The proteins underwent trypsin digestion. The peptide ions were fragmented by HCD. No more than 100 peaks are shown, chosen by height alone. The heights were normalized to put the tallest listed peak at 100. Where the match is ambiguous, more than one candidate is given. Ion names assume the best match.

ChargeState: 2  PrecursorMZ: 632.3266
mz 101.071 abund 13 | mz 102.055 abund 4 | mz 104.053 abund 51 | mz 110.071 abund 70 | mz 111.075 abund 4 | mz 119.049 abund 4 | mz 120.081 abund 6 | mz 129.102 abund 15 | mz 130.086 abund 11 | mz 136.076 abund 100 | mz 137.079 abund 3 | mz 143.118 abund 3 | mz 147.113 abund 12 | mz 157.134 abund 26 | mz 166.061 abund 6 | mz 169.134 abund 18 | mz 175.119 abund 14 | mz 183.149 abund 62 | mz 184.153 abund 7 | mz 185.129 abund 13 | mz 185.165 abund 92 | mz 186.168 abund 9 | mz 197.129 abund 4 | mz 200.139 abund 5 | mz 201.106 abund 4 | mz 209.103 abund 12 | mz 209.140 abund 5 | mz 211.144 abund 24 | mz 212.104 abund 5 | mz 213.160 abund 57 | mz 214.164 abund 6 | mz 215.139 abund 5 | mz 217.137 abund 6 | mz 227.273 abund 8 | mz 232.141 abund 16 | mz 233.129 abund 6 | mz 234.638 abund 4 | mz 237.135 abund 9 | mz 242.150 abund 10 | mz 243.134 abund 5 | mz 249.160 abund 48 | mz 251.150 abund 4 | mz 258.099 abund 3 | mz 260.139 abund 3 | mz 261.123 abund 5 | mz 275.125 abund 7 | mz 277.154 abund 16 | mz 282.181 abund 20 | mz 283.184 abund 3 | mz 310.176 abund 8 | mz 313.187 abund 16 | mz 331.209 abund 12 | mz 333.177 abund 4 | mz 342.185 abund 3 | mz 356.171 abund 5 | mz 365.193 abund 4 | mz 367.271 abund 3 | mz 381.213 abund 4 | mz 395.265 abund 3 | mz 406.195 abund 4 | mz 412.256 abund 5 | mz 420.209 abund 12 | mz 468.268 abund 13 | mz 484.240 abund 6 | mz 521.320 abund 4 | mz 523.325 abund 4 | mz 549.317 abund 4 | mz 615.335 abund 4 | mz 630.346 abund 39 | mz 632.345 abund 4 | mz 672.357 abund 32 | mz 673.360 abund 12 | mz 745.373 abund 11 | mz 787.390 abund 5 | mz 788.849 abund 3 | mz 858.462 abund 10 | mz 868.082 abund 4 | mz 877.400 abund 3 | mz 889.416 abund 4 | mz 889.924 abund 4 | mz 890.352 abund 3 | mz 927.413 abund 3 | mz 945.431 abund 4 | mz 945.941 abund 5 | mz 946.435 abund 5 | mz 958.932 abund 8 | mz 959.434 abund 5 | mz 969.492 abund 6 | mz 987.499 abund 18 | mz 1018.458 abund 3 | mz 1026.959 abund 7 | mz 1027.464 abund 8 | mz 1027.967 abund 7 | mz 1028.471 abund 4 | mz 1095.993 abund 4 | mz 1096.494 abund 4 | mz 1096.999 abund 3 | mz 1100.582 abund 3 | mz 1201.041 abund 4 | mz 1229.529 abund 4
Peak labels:
102.055: imm. E
129.102: y1-H2O
130.086: y1-NH3
136.076: imm. Y
137.079: imm. Y iso1
147.113: y1
249.160: a2
277.154: b2
333.177: y3
406.195: b3
420.209: y4
484.240: int PLSAD
630.346: y6
745.373: y7
858.462: y8
969.492: y9-H2O
987.499: y9
1100.582: y10
Ranked matches: {"YLEIDPLSADK": 0.99}
Modified residues: none
Theoretical neutral mass: 1262.6394 Da
Precursor mass error: -0.6 ppm
Explained intensity: 27%
Backbone bonds with an ion: 8 of 10
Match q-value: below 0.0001
Residues whose order the peaks leave open: P6-L7, A9-D10